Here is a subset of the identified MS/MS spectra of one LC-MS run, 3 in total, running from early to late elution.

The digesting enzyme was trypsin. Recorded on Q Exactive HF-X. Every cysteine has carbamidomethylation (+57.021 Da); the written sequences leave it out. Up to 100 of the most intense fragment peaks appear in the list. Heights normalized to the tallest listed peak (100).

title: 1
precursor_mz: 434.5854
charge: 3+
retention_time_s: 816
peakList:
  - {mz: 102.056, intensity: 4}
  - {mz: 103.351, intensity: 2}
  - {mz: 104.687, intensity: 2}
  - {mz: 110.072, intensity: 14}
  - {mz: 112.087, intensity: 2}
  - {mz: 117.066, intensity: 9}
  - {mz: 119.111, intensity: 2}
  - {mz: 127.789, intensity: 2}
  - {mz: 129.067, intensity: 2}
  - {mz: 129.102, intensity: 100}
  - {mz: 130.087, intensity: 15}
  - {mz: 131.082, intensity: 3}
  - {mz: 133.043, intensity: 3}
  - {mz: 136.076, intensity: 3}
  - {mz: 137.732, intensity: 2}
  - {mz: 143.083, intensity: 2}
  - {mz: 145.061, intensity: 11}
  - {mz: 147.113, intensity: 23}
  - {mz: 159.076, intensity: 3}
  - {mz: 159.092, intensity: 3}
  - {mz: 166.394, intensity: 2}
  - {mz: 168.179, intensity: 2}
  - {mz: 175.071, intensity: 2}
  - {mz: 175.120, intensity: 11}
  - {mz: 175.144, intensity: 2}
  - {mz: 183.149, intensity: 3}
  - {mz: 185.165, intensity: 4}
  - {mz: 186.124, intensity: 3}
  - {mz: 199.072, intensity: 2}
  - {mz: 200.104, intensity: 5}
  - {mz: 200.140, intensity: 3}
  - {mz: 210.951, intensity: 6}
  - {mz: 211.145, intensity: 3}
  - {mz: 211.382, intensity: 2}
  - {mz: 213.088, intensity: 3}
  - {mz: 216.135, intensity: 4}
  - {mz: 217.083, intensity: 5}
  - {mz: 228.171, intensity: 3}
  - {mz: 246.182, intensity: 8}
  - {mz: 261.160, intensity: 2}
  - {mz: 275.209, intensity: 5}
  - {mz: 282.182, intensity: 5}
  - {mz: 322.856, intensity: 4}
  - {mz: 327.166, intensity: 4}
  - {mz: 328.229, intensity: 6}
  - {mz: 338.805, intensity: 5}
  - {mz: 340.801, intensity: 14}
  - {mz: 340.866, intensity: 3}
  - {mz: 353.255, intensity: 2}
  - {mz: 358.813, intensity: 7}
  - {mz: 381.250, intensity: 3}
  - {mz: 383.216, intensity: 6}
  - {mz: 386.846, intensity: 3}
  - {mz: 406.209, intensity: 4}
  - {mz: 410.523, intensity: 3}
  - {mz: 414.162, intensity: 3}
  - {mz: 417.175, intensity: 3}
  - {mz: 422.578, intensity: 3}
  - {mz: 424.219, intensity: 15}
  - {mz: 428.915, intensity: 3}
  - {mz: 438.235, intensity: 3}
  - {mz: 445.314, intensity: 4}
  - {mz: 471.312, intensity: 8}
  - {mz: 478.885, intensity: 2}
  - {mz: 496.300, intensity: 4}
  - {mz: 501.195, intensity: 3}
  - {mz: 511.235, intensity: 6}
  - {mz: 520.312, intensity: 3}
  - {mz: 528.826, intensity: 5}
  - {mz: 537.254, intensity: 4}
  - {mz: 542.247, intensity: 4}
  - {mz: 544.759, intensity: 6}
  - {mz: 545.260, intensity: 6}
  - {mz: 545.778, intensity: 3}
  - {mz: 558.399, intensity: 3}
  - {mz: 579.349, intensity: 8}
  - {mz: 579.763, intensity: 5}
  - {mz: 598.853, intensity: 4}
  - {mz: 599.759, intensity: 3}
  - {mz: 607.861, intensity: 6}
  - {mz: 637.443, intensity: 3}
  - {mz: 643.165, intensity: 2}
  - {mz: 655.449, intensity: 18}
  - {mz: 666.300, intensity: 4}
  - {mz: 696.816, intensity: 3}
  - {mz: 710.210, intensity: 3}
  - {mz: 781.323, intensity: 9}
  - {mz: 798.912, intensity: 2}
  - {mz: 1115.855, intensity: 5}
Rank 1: SGTDSAKPLAVKK
P(correct): 99%
Modified residues: none
Formula: C56H100N16O19
Intensity explained: 46%
Precursor neutral mass: 1300.734 Da
Peak annotations: a2 = 117.066, y1-18 = 129.102, y1-17 = 130.087, b2 = 145.061, y1 = 147.113, y2 = 275.209, internal PLA = 282.182, y6^2 = 328.229, internal PLAV = 381.250, precursor-17^3 = 428.915, y4 = 445.314, y9^2 = 471.312, b6-18 = 501.195, y10-17^2 = 520.312, y10^2 = 528.826, y5 = 558.399, y11^2 = 579.349, y12-18^2 = 598.853, y12^2 = 607.861, y6 = 655.449

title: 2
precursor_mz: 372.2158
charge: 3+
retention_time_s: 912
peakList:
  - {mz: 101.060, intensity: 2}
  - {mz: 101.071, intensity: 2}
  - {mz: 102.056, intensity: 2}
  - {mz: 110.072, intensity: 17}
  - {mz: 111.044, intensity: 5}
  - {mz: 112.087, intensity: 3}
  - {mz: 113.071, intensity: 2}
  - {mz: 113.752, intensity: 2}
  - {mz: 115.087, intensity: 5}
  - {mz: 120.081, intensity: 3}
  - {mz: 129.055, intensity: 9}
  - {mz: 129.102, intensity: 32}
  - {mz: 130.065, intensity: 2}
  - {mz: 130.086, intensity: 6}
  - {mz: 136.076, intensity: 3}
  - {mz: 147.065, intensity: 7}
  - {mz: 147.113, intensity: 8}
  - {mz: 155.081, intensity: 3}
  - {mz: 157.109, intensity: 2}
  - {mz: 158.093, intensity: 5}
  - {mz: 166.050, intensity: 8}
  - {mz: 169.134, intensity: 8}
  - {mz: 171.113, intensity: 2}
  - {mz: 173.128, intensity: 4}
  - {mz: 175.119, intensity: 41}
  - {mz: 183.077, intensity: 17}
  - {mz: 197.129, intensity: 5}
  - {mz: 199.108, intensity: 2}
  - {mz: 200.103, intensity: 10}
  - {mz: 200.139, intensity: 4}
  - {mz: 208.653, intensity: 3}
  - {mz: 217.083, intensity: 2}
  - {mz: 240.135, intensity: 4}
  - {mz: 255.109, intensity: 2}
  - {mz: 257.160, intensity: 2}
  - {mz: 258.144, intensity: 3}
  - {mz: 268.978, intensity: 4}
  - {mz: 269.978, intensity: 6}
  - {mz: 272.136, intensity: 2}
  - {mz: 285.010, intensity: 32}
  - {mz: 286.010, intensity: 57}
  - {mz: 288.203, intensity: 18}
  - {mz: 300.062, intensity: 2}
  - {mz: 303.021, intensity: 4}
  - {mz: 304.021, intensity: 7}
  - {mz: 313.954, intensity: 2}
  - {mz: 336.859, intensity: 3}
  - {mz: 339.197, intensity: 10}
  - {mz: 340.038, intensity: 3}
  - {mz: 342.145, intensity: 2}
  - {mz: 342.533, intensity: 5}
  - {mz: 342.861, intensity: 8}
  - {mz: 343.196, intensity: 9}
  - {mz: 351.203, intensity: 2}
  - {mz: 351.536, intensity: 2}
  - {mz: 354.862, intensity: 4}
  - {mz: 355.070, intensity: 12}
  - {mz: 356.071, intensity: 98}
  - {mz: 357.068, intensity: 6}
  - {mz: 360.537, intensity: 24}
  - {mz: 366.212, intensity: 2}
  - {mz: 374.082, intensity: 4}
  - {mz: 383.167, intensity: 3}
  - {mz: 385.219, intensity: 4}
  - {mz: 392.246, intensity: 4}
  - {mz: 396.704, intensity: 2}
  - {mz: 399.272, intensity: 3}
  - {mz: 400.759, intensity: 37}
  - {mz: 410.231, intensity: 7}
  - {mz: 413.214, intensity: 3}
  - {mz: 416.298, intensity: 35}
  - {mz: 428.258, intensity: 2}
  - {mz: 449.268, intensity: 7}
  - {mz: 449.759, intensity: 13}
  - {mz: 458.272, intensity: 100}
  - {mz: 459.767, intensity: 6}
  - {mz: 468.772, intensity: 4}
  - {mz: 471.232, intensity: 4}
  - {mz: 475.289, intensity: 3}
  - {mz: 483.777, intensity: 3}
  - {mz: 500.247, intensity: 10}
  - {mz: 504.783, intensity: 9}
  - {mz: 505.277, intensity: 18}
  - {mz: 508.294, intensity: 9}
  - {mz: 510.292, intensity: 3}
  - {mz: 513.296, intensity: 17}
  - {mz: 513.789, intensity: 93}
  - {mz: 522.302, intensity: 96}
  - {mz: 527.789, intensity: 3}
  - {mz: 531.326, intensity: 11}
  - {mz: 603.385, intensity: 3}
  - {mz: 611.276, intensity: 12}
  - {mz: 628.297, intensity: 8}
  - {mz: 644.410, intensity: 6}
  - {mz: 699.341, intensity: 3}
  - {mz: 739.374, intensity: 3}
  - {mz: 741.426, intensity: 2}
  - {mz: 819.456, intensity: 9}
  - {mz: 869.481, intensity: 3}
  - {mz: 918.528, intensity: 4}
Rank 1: AQDRLDKIR
P(correct): 99%
Modified residues: none
Formula: C46H83N17O15
Intensity explained: 49%
Precursor neutral mass: 1113.626 Da
Peak annotations: imm(Q) = 101.071, imm(R-17) = 112.087, y1-18 = 157.109, y1-17 = 158.093, y1 = 175.119, b2-17 = 183.077, b2 = 200.103, y3-17^2 = 200.139, y3^2 = 208.653, y4-18^2 = 257.160, internal DR = 272.136, y2 = 288.203, precursor-18^3 = 366.212, internal DRL = 385.219, y6-17^2 = 392.246, y3-17 = 399.272, y6^2 = 400.759, y3 = 416.298, y7-18^2 = 449.268, y7-17^2 = 449.759, y7^2 = 458.272, b4 = 471.232, internal DRLD = 500.247, y8-18^2 = 513.296, y8-17^2 = 513.789, y8^2 = 522.302, y4 = 531.326, y5 = 644.410, b6 = 699.341

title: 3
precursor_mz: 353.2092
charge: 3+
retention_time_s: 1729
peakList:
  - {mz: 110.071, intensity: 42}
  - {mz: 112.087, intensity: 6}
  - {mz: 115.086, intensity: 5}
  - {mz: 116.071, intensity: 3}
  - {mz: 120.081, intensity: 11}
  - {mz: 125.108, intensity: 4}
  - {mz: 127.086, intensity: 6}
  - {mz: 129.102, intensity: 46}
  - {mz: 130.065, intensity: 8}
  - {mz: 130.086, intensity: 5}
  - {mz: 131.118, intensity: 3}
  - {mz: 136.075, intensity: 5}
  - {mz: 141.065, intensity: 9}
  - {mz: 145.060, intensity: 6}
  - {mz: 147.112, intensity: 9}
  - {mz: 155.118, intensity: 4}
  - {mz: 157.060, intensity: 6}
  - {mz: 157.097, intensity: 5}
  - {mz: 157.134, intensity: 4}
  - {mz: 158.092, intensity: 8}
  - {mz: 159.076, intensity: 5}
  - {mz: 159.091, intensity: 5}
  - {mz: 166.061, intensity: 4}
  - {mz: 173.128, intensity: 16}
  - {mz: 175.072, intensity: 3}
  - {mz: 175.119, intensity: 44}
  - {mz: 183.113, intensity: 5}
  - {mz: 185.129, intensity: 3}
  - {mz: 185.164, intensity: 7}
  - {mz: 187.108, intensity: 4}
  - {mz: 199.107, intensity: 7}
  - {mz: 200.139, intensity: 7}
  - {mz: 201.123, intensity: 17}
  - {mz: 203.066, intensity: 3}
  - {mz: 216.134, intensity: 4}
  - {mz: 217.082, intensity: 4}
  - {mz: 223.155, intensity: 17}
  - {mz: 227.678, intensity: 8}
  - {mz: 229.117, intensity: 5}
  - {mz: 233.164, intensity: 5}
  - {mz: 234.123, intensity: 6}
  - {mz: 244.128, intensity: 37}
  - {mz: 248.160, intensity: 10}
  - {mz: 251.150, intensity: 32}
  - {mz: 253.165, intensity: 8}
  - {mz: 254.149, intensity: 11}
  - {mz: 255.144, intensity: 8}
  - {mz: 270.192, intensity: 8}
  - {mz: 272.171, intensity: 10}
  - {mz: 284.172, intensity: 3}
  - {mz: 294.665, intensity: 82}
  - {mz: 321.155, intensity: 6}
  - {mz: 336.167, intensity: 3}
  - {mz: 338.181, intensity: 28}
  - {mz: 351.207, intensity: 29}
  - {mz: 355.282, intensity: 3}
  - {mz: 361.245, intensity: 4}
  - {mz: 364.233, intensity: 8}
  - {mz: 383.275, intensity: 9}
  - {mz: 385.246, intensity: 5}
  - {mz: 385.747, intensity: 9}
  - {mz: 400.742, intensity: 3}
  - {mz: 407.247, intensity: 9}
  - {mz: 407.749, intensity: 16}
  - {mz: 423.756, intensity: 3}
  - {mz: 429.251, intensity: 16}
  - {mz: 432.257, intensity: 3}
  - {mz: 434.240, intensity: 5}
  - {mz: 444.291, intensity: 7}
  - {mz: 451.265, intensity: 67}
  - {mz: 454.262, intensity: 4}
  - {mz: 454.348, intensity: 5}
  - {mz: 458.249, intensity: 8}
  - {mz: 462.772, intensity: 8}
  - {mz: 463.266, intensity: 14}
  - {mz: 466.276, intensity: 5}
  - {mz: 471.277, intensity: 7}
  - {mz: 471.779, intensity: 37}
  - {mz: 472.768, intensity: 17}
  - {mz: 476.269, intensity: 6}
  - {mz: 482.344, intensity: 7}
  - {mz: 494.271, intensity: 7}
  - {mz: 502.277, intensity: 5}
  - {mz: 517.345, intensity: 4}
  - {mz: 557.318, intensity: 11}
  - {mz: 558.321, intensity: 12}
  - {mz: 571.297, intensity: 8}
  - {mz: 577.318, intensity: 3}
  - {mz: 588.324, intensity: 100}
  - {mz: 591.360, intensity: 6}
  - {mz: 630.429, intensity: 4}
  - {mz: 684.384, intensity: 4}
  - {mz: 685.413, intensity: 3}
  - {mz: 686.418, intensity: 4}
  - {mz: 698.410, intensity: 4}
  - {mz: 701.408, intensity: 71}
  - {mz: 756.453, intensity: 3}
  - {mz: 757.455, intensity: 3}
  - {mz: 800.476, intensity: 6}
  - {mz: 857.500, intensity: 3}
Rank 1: LSGVLHIYR
P(correct): 99%
Modified residues: none
Formula: C49H80N14O12
Intensity explained: 62%
Precursor neutral mass: 1056.606 Da
Peak annotations: imm(H) = 110.071, imm(R-17) = 112.087, internal GV-28 = 129.102, imm(Y) = 136.075, internal SG = 145.060, internal GV = 157.097, y1-17 = 158.092, a2 = 173.128, y1 = 175.119, b2-18 = 183.113, b2 = 201.123, internal LH-28 = 223.155, internal SGV = 244.128, internal LH = 251.150, y4^2 = 294.665, y2-17 = 321.155, y2 = 338.181, y5^2 = 351.207, internal LHI = 364.233, y6^2 = 400.742, y7^2 = 429.251, y3-17 = 434.240, y3 = 451.265, y8^2 = 472.768, y4-17 = 571.297, y4 = 588.324, y5-17 = 684.384, y5 = 701.408, y6 = 800.476, y7 = 857.500